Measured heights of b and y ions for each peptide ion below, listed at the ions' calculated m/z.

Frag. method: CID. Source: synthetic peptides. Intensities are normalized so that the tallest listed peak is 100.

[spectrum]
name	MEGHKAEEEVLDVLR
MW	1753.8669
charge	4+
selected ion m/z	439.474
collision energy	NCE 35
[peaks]
144.605 <0.1%> (y2^2)
175.119 <2.1%> (y1)
194.139 <2.8%> (y3^2)
195.093 <0.8%> (b5^3)
228.089 <1.0%> (b4^2)
251.653 <5.8%> (y4^2)
261.090 <1.3%> (b2)
288.203 <15.2%> (y2)
292.136 <1.0%> (b5^2)
304.801 <0.4%> (b8^3)
308.195 <14.4%> (y5^2)
318.112 <0.5%> (b3)
347.815 <1.2%> (b9^3)
357.729 <1.2%> (y6^2)
380.838 <7.9%> (b10^3)
387.271 <13.3%> (y3)
392.176 <1.1%> (b7^2)
418.533 <29.2%> (b11^3)
422.250 <27.3%> (y7^2)
434.242 <0.9%> (y11^3)
455.171 <0.3%> (b4)
456.875 <21.6%> (b12^3)
489.898 <1.8%> (b13^3)
498.935 <1.6%> (y13^3)
502.298 <47.9%> (y4)
521.219 <12.9%> (b9^2)
527.592 <1.5%> (b14^3)
541.949 <1.3%> (y14^3)
570.753 <100.0%> (b10^2)
583.266 <0.2%> (b5)
586.812 <2.0%> (y10^2)
615.382 <6.8%> (y5)
627.295 <15.8%> (b11^2)
654.303 <0.4%> (b6)
684.809 <22.7%> (b12^2)
714.451 <0.7%> (y6)
719.388 <1.1%> (y12^2)
734.343 <1.6%> (b13^2)
783.345 <0.3%> (b7)
812.420 <0.1%> (y14^2)
912.388 <0.1%> (b8)

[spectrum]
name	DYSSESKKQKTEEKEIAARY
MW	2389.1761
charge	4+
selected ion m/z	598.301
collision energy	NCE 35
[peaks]
182.081 <2.7%> (y1)
205.113 <0.4%> (y3^2)
240.632 <2.1%> (y4^2)
279.098 <7.5%> (b2)
284.164 <0.6%> (y7^3)
297.174 <2.0%> (y5^2)
309.147 <0.4%> (b8^3)
327.178 <0.5%> (y8^3)
338.182 <3.8%> (y2)
361.695 <0.6%> (y6^2)
366.130 <2.3%> (b3)
370.193 <0.6%> (y9^3)
394.531 <0.8%> (b10^3)
399.169 <0.9%> (b7^2)
409.219 <6.6%> (y3)
425.743 <2.1%> (y7^2)
428.214 <1.4%> (b11^3)
446.574 <1.3%> (y11^3)
453.162 <3.4%> (b4)
463.217 <1.8%> (b8^2)
471.228 <1.7%> (b12^3)
480.257 <18.5%> (y4)
489.260 <3.6%> (y12^3)
490.264 <10.5%> (y8^2)
527.246 <3.7%> (b9^2)
531.958 <10.6%> (y13^3)
556.941 <9.4%> (b14^3)
574.656 <8.2%> (y14^3)
582.204 <12.6%> (b5)
593.341 <7.8%> (y5)
603.667 <3.5%> (y15^3)
605.309 <3.2%> (y10^2)
637.650 <11.6%> (b16^3)
641.817 <1.5%> (b11^2)
646.681 <9.2%> (y16^3)
661.329 <6.2%> (b17^3)
669.357 <9.1%> (y11^2)
675.692 <29.2%> (y17^3)
685.008 <2.0%> (b18^3)
704.703 <100.0%> (y18^3)
706.339 <13.7%> (b12^2)
722.383 <10.3%> (y6)
733.386 <4.1%> (y12^2)
759.057 <2.7%> (y19^3)
770.860 <7.4%> (b13^2)
797.331 <4.9%> (b7)
797.433 <4.9%> (y13^2)
834.907 <16.1%> (b14^2)
850.478 <1.5%> (y7)
861.481 <1.3%> (y14^2)
899.429 <3.0%> (b15^2)
904.997 <1.1%> (y15^2)
925.426 <4.6%> (b8)
969.518 <0.5%> (y16^2)
979.521 <0.9%> (y8)
991.489 <0.2%> (b17^2)
1027.008 <0.1%> (b18^2)
1053.485 <0.5%> (b9)
1056.550 <0.1%> (y18^2)
1108.563 <0.2%> (y9)
1209.611 <0.1%> (y10)

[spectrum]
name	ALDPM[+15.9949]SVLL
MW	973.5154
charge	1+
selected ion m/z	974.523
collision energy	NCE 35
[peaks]
300.155 <0.1%> (b3)
344.254 <0.1%> (y3)
431.286 <2.6%> (y4)
544.244 <3.6%> (b5)
578.322 <0.2%> (y5)
631.276 <2.6%> (b6)
675.375 <17.6%> (y6)
730.344 <100.0%> (b7)
790.401 <3.9%> (y7)
843.428 <71.6%> (b8)
903.486 <0.1%> (y8)

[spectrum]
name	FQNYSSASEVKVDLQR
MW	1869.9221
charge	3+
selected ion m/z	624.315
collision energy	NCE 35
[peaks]
175.119 <0.1%> (y1)
276.134 <10.2%> (b2)
303.178 <0.2%> (y2)
379.730 <0.8%> (y6^2)
390.177 <1.9%> (b3)
416.262 <2.1%> (y3)
429.264 <1.7%> (y7^2)
493.785 <0.6%> (y8^2)
531.289 <1.3%> (y4)
537.301 <1.1%> (y9^2)
553.241 <2.1%> (b4)
572.820 <1.2%> (y10^2)
616.336 <4.5%> (y11^2)
630.357 <1.3%> (y5)
640.273 <0.5%> (b5)
659.852 <17.0%> (y12^2)
670.828 <0.1%> (b12^2)
727.305 <0.4%> (b6)
728.341 <1.1%> (b13^2)
741.383 <16.1%> (y13^2)
758.452 <1.2%> (y6)
784.883 <0.2%> (b14^2)
798.342 <100.0%> (b7)
798.405 <100.0%> (y14^2)
848.912 <0.2%> (b15^2)
857.520 <0.4%> (y7)
862.434 <2.2%> (y15^2)
885.374 <0.1%> (b8)
986.563 <0.2%> (y8)
1014.416 <0.3%> (b9)
1073.595 <0.2%> (y9)
1113.485 <0.3%> (b10)
1231.664 <0.1%> (y11)
1241.580 <0.1%> (b11)
1318.696 <0.1%> (y12)

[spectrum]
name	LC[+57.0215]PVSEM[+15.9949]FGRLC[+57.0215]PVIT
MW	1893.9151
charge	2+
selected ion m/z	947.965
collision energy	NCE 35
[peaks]
274.122 <1.1%> (b2)
332.218 <0.3%> (y3)
371.175 <0.6%> (b3)
429.271 <14.4%> (y4)
458.258 <0.3%> (y8^2)
470.243 <5.0%> (b4)
557.275 <0.8%> (b5)
589.301 <6.6%> (y5)
597.276 <2.1%> (b10^2)
605.310 <0.7%> (y10^2)
686.318 <2.0%> (b6)
702.385 <3.2%> (y6)
713.347 <1.1%> (y12^2)
733.833 <12.2%> (b12^2)
782.359 <4.5%> (b13^2)
811.407 <29.4%> (y14^2)
831.894 <64.6%> (b14^2)
858.487 <3.9%> (y7)
888.436 <100.0%> (b15^2)
891.423 <5.6%> (y15^2)
915.508 <8.4%> (y8)
980.422 <1.7%> (b8)
1037.443 <1.7%> (b9)
1062.576 <2.5%> (y9)
1193.544 <12.4%> (b10)
1209.612 <2.5%> (y10)
1306.628 <14.4%> (b11)
1338.654 <1.2%> (y11)
1425.687 <4.7%> (y12)
1466.659 <29.1%> (b12)
1524.755 <0.3%> (y13)
1563.712 <0.1%> (b13)
1621.808 <4.1%> (y14)
1662.780 <1.0%> (b14)
1781.838 <0.1%> (y15)

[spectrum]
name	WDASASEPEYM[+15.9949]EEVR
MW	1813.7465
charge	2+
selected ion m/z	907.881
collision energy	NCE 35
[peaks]
274.187 <1.2%> (y2)
302.114 <0.8%> (b2)
373.151 <0.9%> (b3)
403.230 <1.0%> (y3)
460.183 <1.0%> (b4)
486.211 <0.7%> (y7^2)
531.220 <3.3%> (b5)
532.273 <2.5%> (y4)
534.737 <1.3%> (y8^2)
599.258 <0.7%> (y9^2)
618.252 <1.6%> (b6)
642.774 <0.8%> (y10^2)
678.293 <0.3%> (y11^2)
679.308 <3.6%> (y5)
721.809 <0.9%> (y12^2)
747.294 <17.7%> (b7)
757.327 <4.5%> (y13^2)
842.371 <7.0%> (y6)
844.347 <1.3%> (b8)
971.414 <2.2%> (y7)
973.390 <1.6%> (b9)
1068.467 <100.0%> (y8)
1136.453 <1.0%> (b10)
1197.509 <12.4%> (y9)
1283.489 <1.8%> (b11)
1284.541 <21.4%> (y10)
1355.578 <6.0%> (y11)
1412.531 <0.9%> (b12)
1442.610 <5.2%> (y12)
1513.647 <1.2%> (y13)
1541.574 <1.7%> (b13)
1640.642 <3.6%> (b14)

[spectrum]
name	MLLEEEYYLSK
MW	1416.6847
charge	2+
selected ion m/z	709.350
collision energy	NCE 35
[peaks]
234.145 <10.2%> (y2)
245.132 <23.2%> (b2)
337.181 <0.3%> (y5^2)
347.229 <14.1%> (y3)
358.216 <20.6%> (b3)
466.224 <0.1%> (y7^2)
487.258 <18.4%> (b4)
510.292 <32.8%> (y4)
587.287 <38.1%> (y9^2)
616.301 <11.9%> (b5)
643.829 <8.5%> (y10^2)
673.356 <28.4%> (y5)
745.344 <11.5%> (b6)
802.398 <24.8%> (y6)
908.407 <17.6%> (b7)
931.441 <57.1%> (y7)
1060.483 <73.1%> (y8)
1071.470 <18.6%> (b8)
1173.567 <100.0%> (y9)
1184.554 <21.9%> (b9)
1271.586 <7.1%> (b10)
1286.651 <6.5%> (y10)